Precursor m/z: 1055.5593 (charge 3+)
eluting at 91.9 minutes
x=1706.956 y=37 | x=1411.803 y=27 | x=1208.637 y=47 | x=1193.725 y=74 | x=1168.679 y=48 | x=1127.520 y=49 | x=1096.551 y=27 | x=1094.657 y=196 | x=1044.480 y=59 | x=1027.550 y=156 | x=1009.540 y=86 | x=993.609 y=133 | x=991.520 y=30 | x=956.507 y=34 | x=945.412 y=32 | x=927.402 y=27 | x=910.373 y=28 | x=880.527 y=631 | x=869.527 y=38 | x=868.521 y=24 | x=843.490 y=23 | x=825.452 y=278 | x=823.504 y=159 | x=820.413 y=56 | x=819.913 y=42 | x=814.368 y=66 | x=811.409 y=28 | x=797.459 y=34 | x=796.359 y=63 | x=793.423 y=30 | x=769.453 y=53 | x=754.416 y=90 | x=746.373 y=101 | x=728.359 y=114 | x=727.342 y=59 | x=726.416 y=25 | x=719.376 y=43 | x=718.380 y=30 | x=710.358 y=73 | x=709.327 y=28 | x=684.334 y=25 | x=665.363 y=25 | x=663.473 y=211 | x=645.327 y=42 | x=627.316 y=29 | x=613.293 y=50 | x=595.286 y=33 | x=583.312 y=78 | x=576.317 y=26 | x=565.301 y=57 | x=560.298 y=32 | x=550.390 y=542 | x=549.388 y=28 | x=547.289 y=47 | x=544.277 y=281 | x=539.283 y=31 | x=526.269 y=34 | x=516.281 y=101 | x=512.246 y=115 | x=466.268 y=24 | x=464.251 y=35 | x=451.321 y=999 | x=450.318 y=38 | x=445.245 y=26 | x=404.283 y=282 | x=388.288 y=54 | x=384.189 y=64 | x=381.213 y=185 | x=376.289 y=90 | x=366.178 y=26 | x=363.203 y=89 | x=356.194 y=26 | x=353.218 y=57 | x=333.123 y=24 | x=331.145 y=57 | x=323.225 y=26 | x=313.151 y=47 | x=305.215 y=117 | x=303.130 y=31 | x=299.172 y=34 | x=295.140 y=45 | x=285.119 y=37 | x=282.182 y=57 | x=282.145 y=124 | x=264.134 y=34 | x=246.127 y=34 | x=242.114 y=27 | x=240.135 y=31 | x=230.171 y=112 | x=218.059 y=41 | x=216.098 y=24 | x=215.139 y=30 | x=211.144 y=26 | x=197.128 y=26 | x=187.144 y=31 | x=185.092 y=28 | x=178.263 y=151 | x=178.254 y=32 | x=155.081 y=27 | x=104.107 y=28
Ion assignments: y1 (451.321); y5 (880.527); y2 (550.390); internal PPSVY (544.277); y3 (663.473); y7 (1094.657); internal PPSV (381.213); y4 (823.504); b10 (1027.550); y6 (993.609); b3-H2O (282.145); cleaved tag (305.215); internal PGSAAQ (512.246); b7-H2O (728.359); b7 (746.373); y11-H2O++ (754.416); b10-H2O (1009.540); b6 (583.312); y8 (1193.725); internal PGSAA (384.189); internal PLA (282.182); b6-H2O (565.301); internal LGC[Carbamidomethyl] (331.145); internal APGS (313.151); internal GC[Carbamidomethyl] (218.059); internal TNS-H2O (285.119); b9 (956.507); internal TNS (303.130); internal TL-CO (187.144); internal TL (215.139); a7 (718.380); b2-H2O (185.092); y10 (1411.803); internal PGS (242.114); internal PG (155.081); internal TL-H2O (197.128); internal YPLA (445.245); internal PL (211.144); internal TN (216.098); internal NSM (333.123)
Best candidate: TTPPSVYPLAPGSAAQTNSMVTLGC[Carbamidomethyl]LVK[TMTpro] [probable]
Elemental formula: C133[13C]7H231N33[15N]2O43S2

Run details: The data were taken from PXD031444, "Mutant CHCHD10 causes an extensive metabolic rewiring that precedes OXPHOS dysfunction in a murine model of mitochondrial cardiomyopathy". Sampled organism(s): Mus musculus. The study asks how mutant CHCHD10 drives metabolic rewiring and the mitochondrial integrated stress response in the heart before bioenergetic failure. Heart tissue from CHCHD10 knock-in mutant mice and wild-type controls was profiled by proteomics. Proteins were proteolysed with trypsin. Fragmentation by HCD; spectra measured on Orbitrap Fusion Lumos.